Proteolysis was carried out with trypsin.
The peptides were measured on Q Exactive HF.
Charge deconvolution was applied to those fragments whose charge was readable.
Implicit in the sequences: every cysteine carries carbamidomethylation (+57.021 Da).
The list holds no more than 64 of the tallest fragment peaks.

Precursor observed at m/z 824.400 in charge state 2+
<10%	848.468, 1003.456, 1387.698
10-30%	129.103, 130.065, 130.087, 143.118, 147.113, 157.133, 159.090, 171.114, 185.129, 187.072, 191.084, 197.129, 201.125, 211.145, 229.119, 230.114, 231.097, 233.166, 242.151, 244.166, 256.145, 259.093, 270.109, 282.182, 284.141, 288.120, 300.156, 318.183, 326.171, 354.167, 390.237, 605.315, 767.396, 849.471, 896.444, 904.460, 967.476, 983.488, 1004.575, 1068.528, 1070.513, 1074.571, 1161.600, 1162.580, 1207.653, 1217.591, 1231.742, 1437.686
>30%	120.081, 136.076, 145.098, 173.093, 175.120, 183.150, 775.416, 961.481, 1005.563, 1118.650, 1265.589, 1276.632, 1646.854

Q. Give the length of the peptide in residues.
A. It contains 15 residues.

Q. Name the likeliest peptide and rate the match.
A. EELDSIGEGLVEMAR 99%

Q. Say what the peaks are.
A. 175.120 (y1), 231.097 (a2), 259.093 (b2), 300.156 (int. IGE), 354.167 (b3-H2O), 605.315 (y5), 775.416 (y7), 904.460 (y8), 961.481 (y9), 1074.571 (y10), 1161.600 (y11), 1276.632 (y12)

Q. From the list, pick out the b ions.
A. b2.